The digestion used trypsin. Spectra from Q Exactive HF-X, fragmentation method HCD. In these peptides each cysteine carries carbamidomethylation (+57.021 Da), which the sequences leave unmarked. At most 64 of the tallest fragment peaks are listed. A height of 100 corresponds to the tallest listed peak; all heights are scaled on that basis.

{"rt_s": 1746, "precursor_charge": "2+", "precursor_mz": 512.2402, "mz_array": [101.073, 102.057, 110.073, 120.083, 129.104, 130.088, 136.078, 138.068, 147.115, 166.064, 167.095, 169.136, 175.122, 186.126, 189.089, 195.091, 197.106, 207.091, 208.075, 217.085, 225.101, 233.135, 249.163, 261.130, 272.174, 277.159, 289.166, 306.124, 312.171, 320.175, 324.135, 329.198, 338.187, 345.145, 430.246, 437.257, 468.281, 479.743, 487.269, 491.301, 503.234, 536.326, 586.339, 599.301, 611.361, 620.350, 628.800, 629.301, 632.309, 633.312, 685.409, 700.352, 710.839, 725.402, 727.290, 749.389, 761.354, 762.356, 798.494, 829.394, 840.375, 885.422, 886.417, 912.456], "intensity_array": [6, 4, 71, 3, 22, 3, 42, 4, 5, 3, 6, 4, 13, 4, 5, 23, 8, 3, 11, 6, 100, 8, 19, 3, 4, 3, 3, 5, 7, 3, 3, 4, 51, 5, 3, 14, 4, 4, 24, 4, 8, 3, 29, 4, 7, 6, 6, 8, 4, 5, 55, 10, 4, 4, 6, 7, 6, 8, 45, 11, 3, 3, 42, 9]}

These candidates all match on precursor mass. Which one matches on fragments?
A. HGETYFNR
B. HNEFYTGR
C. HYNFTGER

Best fit: A

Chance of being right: 90%
Ions assigned: Imm-E = 102.057; Imm-H = 110.073; Imm-F = 120.083; Imm-Y = 136.078; a2 = 167.095; y1 = 175.122; b2 = 195.091; y2 = 289.166; b3-H2O = 306.124; b3 = 324.135; precursor-H2O(2+) = 503.234; y4 = 599.301; y5 = 700.352; y6 = 829.394; y7 = 886.417
Probably mixed in: SHIVVGTPGR (2+, m/z 511.80): b2 = 225.101; y3 = 329.198; b3 = 338.187; y4 = 430.246; b4 = 437.257; y5 = 487.269; b5 = 536.326; y6 = 586.339; y7 = 685.409; y8 = 798.494